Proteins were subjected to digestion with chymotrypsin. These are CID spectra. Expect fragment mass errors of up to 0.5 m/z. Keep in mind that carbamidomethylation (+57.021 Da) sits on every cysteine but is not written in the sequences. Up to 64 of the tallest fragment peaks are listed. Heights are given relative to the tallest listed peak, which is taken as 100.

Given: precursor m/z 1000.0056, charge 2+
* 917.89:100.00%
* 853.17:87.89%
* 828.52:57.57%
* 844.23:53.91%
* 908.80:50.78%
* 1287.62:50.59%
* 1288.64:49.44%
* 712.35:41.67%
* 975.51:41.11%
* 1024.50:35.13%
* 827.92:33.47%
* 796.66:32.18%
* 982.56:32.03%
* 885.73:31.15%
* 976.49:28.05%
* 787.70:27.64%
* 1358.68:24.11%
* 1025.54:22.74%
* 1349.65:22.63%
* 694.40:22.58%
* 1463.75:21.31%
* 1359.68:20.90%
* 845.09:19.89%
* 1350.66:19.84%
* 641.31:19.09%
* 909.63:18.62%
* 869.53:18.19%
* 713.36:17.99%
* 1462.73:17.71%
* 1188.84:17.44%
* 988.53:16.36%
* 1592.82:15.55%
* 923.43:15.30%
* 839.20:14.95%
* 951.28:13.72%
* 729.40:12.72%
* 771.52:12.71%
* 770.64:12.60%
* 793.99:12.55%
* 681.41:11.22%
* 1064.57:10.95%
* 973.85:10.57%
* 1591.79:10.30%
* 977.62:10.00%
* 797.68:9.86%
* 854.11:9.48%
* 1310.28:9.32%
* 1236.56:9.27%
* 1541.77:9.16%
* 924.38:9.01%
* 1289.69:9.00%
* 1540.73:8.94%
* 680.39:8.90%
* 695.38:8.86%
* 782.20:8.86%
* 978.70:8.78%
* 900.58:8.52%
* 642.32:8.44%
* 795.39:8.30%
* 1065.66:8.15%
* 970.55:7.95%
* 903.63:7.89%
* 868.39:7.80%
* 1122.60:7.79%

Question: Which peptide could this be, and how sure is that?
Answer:
  TQDPAKAPNTPDILEIEF (0.99)

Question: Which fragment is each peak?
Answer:
| m/z | ion |
|---|---|
| 975.51 | y8 |
| 1287.62 | y11 |
| 1358.68 | y12 |
| 827.92 | y15++ |
| 885.73 | y16++ |
| 641.31 | b6 |
| 712.35 | b7 |
| 923.43 | b9 |
| 1024.50 | b10 |
| 1236.56 | b12 |
| 1349.65 | b13 |
| 1462.73 | b14 |
| 1591.79 | b15 |
| 796.66 | b15++ |
| 853.17 | b16++ |
| 1540.73 | y14-NH3 |
| 694.40 | b7-H2O |
| 642.32 | b6 13C |
| 713.36 | b7 13C |
| 924.38 | b9 13C |
| 976.49 | y8 13C |
| 1025.54 | b10 13C |
| 1288.64 | y11 13C |
| 1350.66 | b13 13C |
| 1359.68 | y12 13C |
| 1541.77 | y14-NH3 13C |

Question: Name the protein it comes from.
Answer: Argininosuccinate synthase (ASS1, P00966), residues 210 to 227.

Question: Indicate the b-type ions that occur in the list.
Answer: b6, b7, b9, b10, b12, b13, b14, b15 and b16.

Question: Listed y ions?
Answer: y8, y11, y12, y15 and y16.